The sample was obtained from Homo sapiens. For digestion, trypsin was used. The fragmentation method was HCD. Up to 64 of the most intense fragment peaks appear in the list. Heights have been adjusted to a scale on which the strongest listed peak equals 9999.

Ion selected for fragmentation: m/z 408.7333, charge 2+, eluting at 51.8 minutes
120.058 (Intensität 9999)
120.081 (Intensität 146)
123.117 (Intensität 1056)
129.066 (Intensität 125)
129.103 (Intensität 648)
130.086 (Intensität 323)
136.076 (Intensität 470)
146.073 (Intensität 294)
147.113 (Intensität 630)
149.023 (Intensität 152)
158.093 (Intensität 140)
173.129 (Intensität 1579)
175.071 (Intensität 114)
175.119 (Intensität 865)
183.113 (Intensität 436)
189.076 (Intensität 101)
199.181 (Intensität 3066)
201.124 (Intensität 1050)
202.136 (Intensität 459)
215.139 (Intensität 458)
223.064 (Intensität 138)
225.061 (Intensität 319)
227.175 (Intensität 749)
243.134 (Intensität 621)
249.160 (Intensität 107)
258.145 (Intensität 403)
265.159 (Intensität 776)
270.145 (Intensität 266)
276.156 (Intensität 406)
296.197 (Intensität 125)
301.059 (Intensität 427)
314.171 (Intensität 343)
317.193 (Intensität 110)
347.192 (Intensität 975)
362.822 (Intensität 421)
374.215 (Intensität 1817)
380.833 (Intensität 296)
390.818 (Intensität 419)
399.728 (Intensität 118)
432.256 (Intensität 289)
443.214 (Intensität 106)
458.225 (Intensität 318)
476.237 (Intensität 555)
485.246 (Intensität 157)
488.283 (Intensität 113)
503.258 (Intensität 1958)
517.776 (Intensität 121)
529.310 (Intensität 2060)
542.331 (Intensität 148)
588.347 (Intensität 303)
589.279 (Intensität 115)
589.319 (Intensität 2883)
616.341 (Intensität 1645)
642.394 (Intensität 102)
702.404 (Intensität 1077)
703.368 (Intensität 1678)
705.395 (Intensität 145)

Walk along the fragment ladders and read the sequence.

From precursor m/z 408.7333 and charge 2+, the neutral mass comes to 815.452 Da.

The y ions, taken from the C-terminus, build up from water plus a proton (19.018):
y1 175.119: +156.101 = R
y3 317.193: +142.074 = tentatively A + A
y4 374.215: +57.022 = G
y5 503.258: +129.043 = E
y6 616.341: +113.083 = L/I
y7 703.368: +87.027 = S
Gap between the last y ion and the whole peptide (MH+): 113.09 = L/I

These singly charged ions give only part of the sequence: LSLEG[142.074 Da]R. Each L may be isoleucine.

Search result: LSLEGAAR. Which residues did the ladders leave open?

Gap 142.074 -> AA (142.074)
Total: 815.450 Da calculated, 815.452 Da from the precursor.

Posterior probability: 99%
Peak assignments: 503.258 y5, 374.215 y4, 703.368 y7, 616.341 y6, 173.129 a2, 201.124 b2, 175.119 y1, 183.113 b2-H2O, 485.246 y5-H2O, 158.093 y1-NH3, 296.197 b3-H2O, 399.728 parent-H2O++, 317.193 y3